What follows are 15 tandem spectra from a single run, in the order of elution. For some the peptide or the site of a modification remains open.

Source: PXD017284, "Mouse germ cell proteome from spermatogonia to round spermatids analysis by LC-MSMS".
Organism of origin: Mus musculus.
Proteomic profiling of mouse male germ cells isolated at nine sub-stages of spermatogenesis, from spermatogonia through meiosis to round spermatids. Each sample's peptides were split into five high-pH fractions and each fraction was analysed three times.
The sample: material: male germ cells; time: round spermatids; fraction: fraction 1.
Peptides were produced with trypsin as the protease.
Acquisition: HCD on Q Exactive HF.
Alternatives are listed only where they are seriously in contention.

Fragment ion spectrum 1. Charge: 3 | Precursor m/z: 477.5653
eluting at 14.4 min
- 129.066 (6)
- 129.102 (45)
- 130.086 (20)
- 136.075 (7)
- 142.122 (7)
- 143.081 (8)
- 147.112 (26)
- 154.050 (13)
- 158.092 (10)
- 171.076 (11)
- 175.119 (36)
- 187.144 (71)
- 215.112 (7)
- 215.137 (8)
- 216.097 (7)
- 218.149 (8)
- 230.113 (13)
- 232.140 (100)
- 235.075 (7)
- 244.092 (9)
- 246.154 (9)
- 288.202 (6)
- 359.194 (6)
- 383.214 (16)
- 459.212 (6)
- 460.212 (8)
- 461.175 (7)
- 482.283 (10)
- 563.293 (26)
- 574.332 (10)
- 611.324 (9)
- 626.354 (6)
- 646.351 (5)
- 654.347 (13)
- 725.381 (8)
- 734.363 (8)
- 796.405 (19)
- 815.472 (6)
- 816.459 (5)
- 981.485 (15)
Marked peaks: 175.119 y1; 246.154 y2; 383.214 y3; 482.283 y4; 611.324 y5; 796.405 y7; 981.485 y9; 215.137 b2; 158.092 y1-NH3; 187.144 a2
Top hit: TISM[Oxidation]GQGQEVHAR at M+1
Conf.: 0.99
Other candidates: none close
Molecular formula: C57H96N20O21S | Protein match: Dynein axonemal heavy chain 8 (Dnah8, Q91XQ0) | Stretches of unproven order: T1-I2, S3-M4, G5-Q6, G7-Q8

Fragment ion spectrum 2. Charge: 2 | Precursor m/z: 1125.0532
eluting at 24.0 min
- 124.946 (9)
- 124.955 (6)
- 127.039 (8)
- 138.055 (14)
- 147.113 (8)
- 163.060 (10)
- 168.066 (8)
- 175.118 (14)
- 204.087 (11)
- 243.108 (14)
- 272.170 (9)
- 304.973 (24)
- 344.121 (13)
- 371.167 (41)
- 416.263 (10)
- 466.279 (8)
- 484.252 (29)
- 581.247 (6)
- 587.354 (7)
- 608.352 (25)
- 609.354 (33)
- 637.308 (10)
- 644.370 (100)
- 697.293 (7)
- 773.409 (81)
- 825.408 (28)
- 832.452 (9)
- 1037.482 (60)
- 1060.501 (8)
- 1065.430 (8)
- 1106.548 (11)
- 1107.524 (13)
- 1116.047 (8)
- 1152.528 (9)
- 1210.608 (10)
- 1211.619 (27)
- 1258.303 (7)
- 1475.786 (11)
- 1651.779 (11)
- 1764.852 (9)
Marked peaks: 147.113 y1; 466.279 y3; 825.408 y6; 1037.482 y8; 1152.528 y9; 243.108 b2; 371.167 b3; 484.252 b4; 1210.608 b10; 1211.619 b10 isotope
Top hit: NQQLINQQKDPDTEEYRK at M+2
Conf.: 0.90
Other candidates: none close
Molecular formula: C94H151N29O35 | Protein match: Nucleoprotein TPR (Tpr, F6ZDS4) | Stretches of unproven order: N1-Q2, I5-K9, P11-D12, T13-E15, Y16-R17

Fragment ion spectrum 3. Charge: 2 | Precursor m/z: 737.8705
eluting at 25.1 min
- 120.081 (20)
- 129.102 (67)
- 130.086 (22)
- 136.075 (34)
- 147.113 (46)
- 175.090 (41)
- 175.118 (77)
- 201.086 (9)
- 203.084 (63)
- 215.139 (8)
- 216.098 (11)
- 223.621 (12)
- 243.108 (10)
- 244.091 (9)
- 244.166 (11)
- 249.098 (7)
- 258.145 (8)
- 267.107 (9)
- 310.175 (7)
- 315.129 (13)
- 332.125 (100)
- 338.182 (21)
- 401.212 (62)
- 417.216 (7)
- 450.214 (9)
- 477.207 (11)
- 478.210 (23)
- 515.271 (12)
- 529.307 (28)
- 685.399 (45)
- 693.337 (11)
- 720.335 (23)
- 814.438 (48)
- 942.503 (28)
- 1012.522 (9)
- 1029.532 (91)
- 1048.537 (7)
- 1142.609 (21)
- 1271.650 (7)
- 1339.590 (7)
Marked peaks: 175.118 y1; 401.212 y3; 529.307 y4; 685.399 y6; 814.438 y7; 942.503 y8; 1029.532 y9; 515.271 y9 2+; 1142.609 y10; 1271.650 y11; 203.084 b2; 332.125 b3; 175.090 a2; 201.086 int AE; 216.098 int SQ; 315.129 int QEG
Top hit: MAEISQEGVKPER at M+1
Conf.: 0.99
Other candidates: none close
Molecular formula: C61H104N18O22S | Protein match: ATPase MORC2B (Morc2b, Q8C5W4) | Stretches of unproven order: M1-A2, G8-V9, P11-E12

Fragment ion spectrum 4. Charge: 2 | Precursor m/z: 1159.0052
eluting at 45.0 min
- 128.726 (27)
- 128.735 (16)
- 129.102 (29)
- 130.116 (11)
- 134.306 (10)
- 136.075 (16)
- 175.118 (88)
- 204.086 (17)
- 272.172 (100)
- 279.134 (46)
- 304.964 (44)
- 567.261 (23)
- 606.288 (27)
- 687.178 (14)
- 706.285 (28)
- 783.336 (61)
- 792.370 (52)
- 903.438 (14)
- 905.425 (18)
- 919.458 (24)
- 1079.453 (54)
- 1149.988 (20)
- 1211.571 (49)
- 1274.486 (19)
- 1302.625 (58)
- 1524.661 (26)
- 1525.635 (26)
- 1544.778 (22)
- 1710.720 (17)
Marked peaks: 606.288 y5; 792.370 y6; 567.261 b5; 783.336 b7; 706.285 b13 2+; 1710.720 b15; 129.102 y1-H2O; 1149.988 precursor-NH3 2+
Top hit: RGHTDTDGSESMHIWC[Carbamidomethyl]LEGK at M+1
Conf.: 0.90
Other candidates: none close
Molecular formula: C95H146N30O34S2 | Protein match: Centromere protein U (Cenpu, Q8C4M7) | Stretches of unproven order: R1-D5, T6-D7, G8-H13, C16-K20

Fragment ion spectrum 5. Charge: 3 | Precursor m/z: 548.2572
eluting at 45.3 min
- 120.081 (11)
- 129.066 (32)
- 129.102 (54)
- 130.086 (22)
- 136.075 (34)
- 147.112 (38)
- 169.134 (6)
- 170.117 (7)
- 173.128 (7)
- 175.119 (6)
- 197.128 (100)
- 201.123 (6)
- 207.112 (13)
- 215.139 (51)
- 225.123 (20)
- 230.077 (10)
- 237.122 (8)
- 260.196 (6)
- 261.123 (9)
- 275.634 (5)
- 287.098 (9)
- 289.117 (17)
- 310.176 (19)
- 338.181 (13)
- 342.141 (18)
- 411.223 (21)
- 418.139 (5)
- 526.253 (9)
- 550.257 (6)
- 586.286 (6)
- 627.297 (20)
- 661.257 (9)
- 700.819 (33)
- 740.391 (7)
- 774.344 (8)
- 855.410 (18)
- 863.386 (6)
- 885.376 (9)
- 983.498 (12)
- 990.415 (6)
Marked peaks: 147.112 y1; 310.176 y2; 411.223 y3; 526.253 y4; 627.297 y5; 740.391 y6; 855.410 y7; 129.102 y1-H2O; 130.086 y1-NH3; 225.123 b2-NH3; 338.181 b4-H2O; 230.077 int GGD; 287.098 int GGDG; 136.075 immonium Y
Top hit: QIGGDGMQDITDTYK at M+1
Conf.: 0.90
Other candidates: none close
Molecular formula: C68H108N18O27S | Protein match: Coagulation factor XIII A chain (F13a1, Q8BH61) | Stretches of unproven order: Q1-Q8

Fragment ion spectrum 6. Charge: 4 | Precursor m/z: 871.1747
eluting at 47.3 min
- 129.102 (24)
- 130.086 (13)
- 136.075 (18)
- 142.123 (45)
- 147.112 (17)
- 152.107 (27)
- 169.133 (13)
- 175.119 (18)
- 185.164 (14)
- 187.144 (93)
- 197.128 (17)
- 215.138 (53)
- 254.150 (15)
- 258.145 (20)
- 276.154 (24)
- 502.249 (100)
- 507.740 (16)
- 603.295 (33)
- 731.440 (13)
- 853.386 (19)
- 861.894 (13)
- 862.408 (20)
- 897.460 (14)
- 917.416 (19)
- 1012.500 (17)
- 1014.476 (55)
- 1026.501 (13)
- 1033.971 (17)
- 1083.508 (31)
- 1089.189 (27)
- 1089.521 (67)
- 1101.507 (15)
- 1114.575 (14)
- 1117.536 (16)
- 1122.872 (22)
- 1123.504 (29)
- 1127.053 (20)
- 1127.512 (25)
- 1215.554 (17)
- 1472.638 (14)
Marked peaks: 147.112 y1; 276.154 y2; 502.249 y4; 603.295 y5; 917.416 y8; 1014.476 y9; 507.740 y9 2+; 1101.507 y10; 1215.554 y11; 1472.638 y13; 861.894 y15 2+; 1033.971 y19 2+; 1083.508 y20 2+; 1089.189 y31 3+; 1122.872 y32 3+; 215.138 b2; 1114.575 b11; 129.102 y1-H2O; 130.086 y1-NH3; 258.145 y2-H2O; 853.386 y15-NH3 2+; 197.128 b2-H2O; 254.150 b3-H2O; 187.144 a2; 1089.521 y31 3+ isotope
Top hit: LTGSSSQRPSLLSVTGGEHLQENSPGQETPEEK at M+2
Conf.: 0.90
Other candidates: none close
Molecular formula: C144H235N43O57 | Protein match: Meiosis-specific kinetochore protein (Meikin, Q5F2C3) | Stretches of unproven order: G3-L11, L12-S13, T15-E18, H19-L20, Q21-E22, G26-E28, P30-E31

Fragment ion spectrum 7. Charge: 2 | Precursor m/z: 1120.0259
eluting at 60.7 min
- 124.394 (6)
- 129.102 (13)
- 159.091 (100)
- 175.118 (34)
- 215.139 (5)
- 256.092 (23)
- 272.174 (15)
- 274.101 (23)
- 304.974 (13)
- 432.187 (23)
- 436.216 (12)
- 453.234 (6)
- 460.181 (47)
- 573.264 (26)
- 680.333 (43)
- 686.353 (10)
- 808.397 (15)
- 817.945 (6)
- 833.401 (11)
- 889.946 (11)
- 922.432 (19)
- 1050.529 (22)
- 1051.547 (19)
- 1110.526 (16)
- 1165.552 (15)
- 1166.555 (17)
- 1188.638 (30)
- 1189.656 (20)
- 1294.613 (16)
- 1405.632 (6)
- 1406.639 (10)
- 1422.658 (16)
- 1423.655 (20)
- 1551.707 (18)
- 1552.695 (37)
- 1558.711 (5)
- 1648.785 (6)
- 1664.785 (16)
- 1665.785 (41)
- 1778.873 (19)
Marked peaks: 175.118 y1; 436.216 y4; 680.333 y6; 808.397 y7; 922.432 y8; 1050.529 y9; 1165.552 y10; 1294.613 y11; 1422.658 y12; 1551.707 y13; 1664.785 y14; 274.101 b3; 460.181 b4; 573.264 b5; 686.353 b6; 1405.632 y12-NH3; 256.092 b3-H2O; 432.187 a4; 1110.526 precursor-NH3 2+; 159.091 immonium W; 1166.555 y10 isotope; 1406.639 y12-NH3 isotope; 1423.655 y12 isotope; 1665.785 y14 isotope
Top hit: DSAWILEQEDKNQPFSSSR at M+2
Conf.: 0.98
Other candidates: none close
Molecular formula: C96H145N27O35 | Protein match: Poly(A) RNA polymerase, mitochondrial (Mtpap, Q9D0D3) | Stretches of unproven order: D1-A3, P14-F15

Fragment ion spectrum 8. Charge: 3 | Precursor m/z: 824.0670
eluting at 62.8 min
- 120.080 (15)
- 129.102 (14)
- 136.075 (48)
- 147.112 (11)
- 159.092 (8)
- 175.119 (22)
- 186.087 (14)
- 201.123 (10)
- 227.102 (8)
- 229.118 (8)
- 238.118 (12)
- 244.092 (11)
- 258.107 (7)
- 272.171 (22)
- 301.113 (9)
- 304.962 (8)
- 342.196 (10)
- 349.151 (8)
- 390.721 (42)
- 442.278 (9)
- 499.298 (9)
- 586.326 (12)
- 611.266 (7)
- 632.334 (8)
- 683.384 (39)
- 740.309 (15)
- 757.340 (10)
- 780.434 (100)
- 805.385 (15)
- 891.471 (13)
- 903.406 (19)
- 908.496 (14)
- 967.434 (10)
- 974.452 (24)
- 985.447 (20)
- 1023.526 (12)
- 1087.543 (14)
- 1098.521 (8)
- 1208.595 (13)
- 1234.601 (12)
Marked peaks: 175.119 y1; 442.278 y4; 499.298 y5; 586.326 y6; 683.384 y7; 342.196 y7 2+; 780.434 y8; 390.721 y8 2+; 908.496 y9; 1023.526 y10; 1208.595 y12; 757.340 b6; 985.447 b8; 1098.521 b9; 891.471 y9-NH3; 611.266 b5-NH3; 740.309 b6-NH3; 967.434 b8-H2O; 186.087 int GQ; 201.123 int LD-CO; 229.118 int LD; 244.092 int QD; 258.107 int EQ; 301.113 int GQD; 349.151 int YGQ; 136.075 immonium Y
Top hit: QLEEQELDIYGQDQPPSGPGLR at M+1
Conf.: 0.99
Other candidates: none close
Molecular formula: C106H165N29O39 | Protein match: ATP-dependent RNA helicase TDRD9 (Tdrd9, Q14BI7) | Stretches of unproven order: Q1-E6, L7-D8, G11-Q12, P19-L21

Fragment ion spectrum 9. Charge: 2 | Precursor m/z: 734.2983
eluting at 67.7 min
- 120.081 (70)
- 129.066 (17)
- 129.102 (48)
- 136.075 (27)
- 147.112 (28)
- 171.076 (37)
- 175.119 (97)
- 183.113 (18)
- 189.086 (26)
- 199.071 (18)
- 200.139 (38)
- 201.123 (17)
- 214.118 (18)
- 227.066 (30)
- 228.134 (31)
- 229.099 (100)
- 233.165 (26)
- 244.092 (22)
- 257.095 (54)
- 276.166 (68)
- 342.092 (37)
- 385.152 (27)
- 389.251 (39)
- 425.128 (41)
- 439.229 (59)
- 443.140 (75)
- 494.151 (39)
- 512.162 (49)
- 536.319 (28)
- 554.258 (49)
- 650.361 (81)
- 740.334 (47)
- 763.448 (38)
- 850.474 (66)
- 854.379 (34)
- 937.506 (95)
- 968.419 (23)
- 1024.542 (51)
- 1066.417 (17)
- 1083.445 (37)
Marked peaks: 175.119 y1; 276.166 y2; 439.229 y3; 554.258 y4; 740.334 y5; 854.379 y6; 968.419 y7; 1083.445 y8; 257.095 b2; 385.152 b3; 1066.417 y8-NH3; 229.099 a2; 136.075 immonium Y
Top hit: C[Pyro-carbamidomethyl]LQDNNWDYTR
Conf.: 0.75
Other candidates: none close

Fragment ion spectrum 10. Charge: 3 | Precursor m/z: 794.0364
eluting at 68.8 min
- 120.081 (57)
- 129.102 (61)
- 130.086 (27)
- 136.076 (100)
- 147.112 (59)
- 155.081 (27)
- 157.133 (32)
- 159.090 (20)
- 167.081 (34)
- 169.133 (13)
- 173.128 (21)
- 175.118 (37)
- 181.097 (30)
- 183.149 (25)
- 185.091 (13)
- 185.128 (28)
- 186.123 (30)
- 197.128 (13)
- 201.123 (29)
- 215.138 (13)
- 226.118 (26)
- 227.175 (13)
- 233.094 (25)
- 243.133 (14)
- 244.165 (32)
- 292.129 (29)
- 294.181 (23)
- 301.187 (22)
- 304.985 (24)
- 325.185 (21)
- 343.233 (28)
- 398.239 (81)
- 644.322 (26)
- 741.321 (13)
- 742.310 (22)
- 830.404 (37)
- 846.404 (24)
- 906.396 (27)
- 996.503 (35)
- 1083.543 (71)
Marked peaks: 147.112 y1; 343.233 y3; 644.322 y6; 830.404 y7; 1083.543 y10; 292.129 b2; 129.102 y1-H2O; 130.086 y1-NH3; 136.076 immonium Y; 159.090 immonium W
Top hit: YQQEDMSLAQTPGVWGEDPVK at M+2
Conf.: 0.90
Other candidates: none close
Molecular formula: C104H156N26O36S | Protein match: Translin-associated factor X-interacting protein 1 (Tsnaxip1, Q99P25) | Stretches of unproven order: Y1-Q2, Q3-T11, P12-V14, G16-D18, P19-V20

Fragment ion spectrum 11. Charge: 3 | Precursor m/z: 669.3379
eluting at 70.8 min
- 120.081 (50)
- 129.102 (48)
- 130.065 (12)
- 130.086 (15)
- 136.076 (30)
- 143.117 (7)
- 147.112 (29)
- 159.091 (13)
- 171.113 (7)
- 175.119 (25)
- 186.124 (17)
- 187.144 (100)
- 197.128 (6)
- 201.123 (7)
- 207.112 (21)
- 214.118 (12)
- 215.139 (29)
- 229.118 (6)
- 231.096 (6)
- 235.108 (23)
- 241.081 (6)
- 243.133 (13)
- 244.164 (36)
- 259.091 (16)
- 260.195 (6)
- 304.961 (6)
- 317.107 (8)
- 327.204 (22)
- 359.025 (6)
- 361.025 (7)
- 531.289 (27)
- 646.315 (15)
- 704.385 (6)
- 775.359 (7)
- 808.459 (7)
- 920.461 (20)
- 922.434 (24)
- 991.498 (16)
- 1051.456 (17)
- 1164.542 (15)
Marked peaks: 175.119 y1; 531.289 y4; 646.315 y5; 775.359 y6; 922.434 y7; 1164.542 y9; 215.139 b2; 197.128 b2-H2O; 187.144 a2; 186.124 int GK; 231.096 int EE-CO; 241.081 int EE-H2O; 243.133 int IE; 259.091 int EE; 120.081 immonium F
Top hit: TIEELAGKLEFEN[Deamidated]ELNR
Conf.: 0.95
Other candidates: none close
Molecular formula: C87H140N22O32 | Mass error: -4.2 ppm | Protein match: Uncharacterized protein C3orf62 homolog (Q9D9C7) | Stretches of unproven order: T1-I2, E3-K8, L9-E10, E14-N16

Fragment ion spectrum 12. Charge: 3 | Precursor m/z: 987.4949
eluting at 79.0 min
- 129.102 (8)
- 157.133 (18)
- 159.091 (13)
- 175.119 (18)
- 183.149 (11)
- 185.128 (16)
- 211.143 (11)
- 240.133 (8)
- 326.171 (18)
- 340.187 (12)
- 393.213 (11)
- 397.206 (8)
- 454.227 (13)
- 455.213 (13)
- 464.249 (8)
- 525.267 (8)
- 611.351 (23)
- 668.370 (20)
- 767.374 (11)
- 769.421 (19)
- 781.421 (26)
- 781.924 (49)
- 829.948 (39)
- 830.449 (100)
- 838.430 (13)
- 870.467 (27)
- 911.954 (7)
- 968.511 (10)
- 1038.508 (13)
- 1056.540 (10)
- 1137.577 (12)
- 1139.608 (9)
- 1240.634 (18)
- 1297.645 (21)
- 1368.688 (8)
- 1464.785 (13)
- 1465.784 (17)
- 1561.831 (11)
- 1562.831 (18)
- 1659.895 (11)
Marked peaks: 175.119 y1; 611.351 y5; 668.370 y6; 769.421 y7; 870.467 y8; 1056.540 y9; 1240.634 y11; 1297.645 y12; 1368.688 y13; 911.954 y17 2+; 838.430 b8; 1038.508 b10; 1137.577 b11; 393.213 b4-H2O; 326.171 int PLD; 340.187 int PLE; 397.206 int PLEG; 455.213 int PLDE; 525.267 int PLEGQ; 159.091 immonium W
Top hit: EAPLEGQLEAVPLDEAGPSWTTGPPLER at M+1
Conf.: 0.90
Other candidates: none close
Molecular formula: C131H203N33O45 | Protein match: Patched domain-containing protein 3 (Ptchd3, Q0EEE2) | Stretches of unproven order: E1-L8, E9-A10, P12-E15, P18-S19, P24-E27

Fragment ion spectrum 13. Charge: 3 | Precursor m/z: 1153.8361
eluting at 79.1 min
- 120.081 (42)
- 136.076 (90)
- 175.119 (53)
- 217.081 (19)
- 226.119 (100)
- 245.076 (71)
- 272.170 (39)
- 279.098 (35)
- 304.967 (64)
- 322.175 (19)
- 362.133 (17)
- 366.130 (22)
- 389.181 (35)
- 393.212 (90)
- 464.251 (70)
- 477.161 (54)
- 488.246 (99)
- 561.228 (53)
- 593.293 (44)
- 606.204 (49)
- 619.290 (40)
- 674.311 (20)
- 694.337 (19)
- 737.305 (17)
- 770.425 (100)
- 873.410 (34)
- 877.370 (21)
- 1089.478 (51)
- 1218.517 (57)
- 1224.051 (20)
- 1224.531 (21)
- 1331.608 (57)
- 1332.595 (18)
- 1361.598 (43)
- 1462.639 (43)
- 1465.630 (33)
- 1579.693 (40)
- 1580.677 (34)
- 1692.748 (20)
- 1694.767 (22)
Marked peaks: 175.119 y1; 272.170 y2; 873.410 y7; 1089.478 y9; 1218.517 y10; 1331.608 y11; 1462.639 y12; 1224.051 y21 2+; 1361.598 y23 2+; 217.081 b2; 737.305 b6; 362.133 b3-H2O; 477.161 b4-H2O; 606.204 b5-H2O; 366.130 int SYD; 120.081 immonium F; 136.076 immonium Y
Top hit: ESYDELFQTSVLMSDNHMLETDEENTQPR at M+1
Conf.: 0.90
Other candidates: none close
Molecular formula: C144H220N38O57S2 | Protein match: DmX-like protein 1 (Dmxl1, Q6PNC0) | Stretches of unproven order: E1-S2, Y3-L6, F7-Q8, T9-H17, T21-D22, E23-Q27

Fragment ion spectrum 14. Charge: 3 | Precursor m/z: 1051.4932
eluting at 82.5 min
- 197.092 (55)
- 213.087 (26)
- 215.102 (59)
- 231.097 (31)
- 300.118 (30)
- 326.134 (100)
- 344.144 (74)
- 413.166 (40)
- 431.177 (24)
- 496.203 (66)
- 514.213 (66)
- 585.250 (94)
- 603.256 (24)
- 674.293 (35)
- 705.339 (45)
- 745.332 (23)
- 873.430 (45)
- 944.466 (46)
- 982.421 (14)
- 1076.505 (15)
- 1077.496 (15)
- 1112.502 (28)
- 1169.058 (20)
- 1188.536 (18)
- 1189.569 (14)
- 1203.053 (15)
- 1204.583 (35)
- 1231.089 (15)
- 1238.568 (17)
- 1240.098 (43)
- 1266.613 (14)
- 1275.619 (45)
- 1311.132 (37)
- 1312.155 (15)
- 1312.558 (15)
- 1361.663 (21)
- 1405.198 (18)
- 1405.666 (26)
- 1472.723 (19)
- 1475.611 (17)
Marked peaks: 705.339 y7; 873.430 y9; 944.466 y10; 1188.536 y12; 1361.663 b29-H3PO4 2+
Top hit: ATESTAAAAIAAELVS[Phospho]ADKIEDAPAPSTSADK
Conf.: 0.25
Other candidates: ATES[Phospho]TAAAAIAAELVSADKIEDAPAPSTSADK [0.15]; ATEST[Phospho]AAAAIAAELVSADKIEDAPAPSTSADK [0.05]
Too few site-determining ions to place the modification firmly.

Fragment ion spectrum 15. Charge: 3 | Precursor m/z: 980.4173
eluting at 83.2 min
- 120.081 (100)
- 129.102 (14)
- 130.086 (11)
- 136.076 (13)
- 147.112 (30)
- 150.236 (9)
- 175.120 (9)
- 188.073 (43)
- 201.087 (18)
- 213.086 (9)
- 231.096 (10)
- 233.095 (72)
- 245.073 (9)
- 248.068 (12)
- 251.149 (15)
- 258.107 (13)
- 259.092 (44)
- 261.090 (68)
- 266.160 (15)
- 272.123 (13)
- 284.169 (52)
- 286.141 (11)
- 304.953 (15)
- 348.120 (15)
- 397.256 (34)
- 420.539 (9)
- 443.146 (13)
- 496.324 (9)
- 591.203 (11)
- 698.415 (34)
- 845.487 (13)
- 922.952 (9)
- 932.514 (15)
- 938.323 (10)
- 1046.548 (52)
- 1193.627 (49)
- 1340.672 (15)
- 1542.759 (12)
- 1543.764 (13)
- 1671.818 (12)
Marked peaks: 147.112 y1; 284.169 y2; 397.256 y3; 496.324 y4; 698.415 y6; 845.487 y7; 932.514 y8; 1046.548 y9; 1193.627 y10; 1542.759 y13; 1671.818 y14; 261.090 b2; 348.120 b3; 938.323 b8; 129.102 y1-H2O; 130.086 y1-NH3; 266.160 y2-H2O; 233.095 a2; 201.087 int EA; 213.086 int TE-H2O; 231.096 int TE; 248.068 int SC[Carbamidomethyl]; 251.149 int LH; 259.092 int EE; 272.123 int EAA; 120.081 immonium F; 1543.764 y13 isotope
Top hit: MESC[Carbamidomethyl]TEEAAEEESDFFNSFTTVLHK at M+1
Conf.: 0.99
Other candidates: none close
Molecular formula: C125H184N30O48S2 | Protein match: PHD finger protein 3 (Phf3, B2RQG2) | Stretches of unproven order: M1-E2, C4-A8, A9-E11, S13-F15